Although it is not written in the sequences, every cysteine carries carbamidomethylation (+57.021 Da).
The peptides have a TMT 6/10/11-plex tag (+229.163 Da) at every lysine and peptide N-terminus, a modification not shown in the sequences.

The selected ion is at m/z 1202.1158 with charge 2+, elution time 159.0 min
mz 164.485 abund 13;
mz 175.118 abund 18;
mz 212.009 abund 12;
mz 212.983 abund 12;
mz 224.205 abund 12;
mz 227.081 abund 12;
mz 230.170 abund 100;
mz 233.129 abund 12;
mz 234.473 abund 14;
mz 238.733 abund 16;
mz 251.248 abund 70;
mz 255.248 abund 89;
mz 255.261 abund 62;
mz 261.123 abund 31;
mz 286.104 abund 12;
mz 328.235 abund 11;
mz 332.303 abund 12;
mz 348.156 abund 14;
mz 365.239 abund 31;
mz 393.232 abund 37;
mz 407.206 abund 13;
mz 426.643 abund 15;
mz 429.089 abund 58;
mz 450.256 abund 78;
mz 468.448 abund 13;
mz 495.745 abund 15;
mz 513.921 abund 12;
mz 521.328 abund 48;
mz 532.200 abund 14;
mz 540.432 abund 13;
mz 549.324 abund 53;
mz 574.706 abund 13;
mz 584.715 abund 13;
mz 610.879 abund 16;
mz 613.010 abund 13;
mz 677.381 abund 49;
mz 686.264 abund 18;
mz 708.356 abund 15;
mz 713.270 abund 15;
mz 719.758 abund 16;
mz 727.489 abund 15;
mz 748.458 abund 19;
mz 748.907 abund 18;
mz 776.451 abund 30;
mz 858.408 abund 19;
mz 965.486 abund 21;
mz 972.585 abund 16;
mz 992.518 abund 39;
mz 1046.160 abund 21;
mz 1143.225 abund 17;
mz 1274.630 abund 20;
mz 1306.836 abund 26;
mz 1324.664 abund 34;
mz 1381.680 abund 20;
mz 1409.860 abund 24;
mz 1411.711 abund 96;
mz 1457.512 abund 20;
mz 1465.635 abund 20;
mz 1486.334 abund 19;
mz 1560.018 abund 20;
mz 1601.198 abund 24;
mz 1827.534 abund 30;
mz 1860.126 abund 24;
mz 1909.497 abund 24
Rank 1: YGVQVTDSPYVVASMGIMTR [confident]
Modifications: only the fixed ones; Chemical formula: C103[13C]4H172N25[15N]O32S2; Monoisotopic mass: 2402.2177 Da; Protein: phosphoenolpyruvate carboxykinase (GTP) (A0A3Q2FEZ2); Residues the ladder does not order: T6-D7, P9-V11, V12-S14, M15-I17, M18-T19
Fragment ions: 175.118: y1 | 230.170: whole tag | 348.156: internal-SPY | 365.239: a1 | 393.232: b1 | 407.206: y3 | 450.256: b2 | 521.328: a3 | 549.324: b3 | 677.381: b4 | 708.356: y6 | 748.458: a5 | 776.451: b5 | 965.486: y9 | 992.518: b7 | 1324.664: y12 | 1411.711: y13

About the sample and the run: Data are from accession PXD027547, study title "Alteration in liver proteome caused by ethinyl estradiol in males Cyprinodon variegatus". The biological material was derived from Cyprinodon variegatus. Sample conditions: run type: fraction series; material: liver; sex: male; TMT mix: 5 ethinyl estradiol 100 ng/L pools and 5 solvent control (DMSO) pools; time: 7 days exposure. The digest was prepared with trypsin. The experiment used LTQ Orbitrap Elite as its mass spectrometer.